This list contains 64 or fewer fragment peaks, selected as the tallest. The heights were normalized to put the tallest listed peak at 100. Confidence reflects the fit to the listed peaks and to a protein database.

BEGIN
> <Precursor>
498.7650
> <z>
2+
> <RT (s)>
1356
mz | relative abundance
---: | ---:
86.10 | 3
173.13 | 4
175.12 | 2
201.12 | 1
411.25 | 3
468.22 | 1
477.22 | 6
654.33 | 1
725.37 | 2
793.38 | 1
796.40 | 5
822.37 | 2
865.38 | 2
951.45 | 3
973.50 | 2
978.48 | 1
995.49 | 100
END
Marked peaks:
ion	m/z
y3 +HRV	411.25
y5 +QD	654.33
y6 +A	725.37
y7 +A	796.40
b2 +SL	201.12
a2	173.13
imm L/I	86.10
Top hit: SLAAQDHRV - high, 90%
Modifications: none | Share of listed intensity explained: 13% | Backbone bonds with an ion: 4 of 8 | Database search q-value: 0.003 | From protein: F-box/WD repeat-containing protein 9 (FBXW9, Q5XUX1) | Location: 231-239 | Protein's organism: Homo sapiens | Observed mass: 995.515 Da

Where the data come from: This sample is of Homo sapiens origin. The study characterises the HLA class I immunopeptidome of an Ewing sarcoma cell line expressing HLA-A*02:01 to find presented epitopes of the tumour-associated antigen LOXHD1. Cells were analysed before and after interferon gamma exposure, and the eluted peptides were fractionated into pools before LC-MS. There was no protease digestion in this experiment. For these measurements the instrument was Orbitrap Fusion.